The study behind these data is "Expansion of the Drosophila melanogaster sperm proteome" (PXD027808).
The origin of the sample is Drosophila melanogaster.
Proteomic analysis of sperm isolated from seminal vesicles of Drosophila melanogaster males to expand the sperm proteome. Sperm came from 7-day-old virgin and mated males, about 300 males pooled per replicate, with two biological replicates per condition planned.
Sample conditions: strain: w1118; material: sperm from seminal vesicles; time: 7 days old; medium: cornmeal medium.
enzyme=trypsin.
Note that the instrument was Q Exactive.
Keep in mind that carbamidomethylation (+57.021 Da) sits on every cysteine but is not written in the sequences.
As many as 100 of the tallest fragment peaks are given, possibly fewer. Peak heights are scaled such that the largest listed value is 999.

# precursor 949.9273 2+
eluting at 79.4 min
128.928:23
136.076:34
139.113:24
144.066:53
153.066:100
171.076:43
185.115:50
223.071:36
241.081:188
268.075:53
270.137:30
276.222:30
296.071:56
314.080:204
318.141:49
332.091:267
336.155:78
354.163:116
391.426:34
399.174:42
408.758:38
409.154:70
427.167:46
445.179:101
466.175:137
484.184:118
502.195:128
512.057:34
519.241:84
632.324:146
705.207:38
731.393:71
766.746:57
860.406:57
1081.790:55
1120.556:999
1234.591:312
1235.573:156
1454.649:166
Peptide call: [Acetyl]-ECLGYNPYEVLDEQK - favoured
Fragment assignments: y9 1120.56; y10 1234.59; b2 332.09; b2-H2O 314.08; y5 632.32; b4 502.20; b4-H2O 484.18; b3 445.18; y4 519.24; y6 731.39; a1 144.07; b3-H2O 427.17; immonium Y 136.08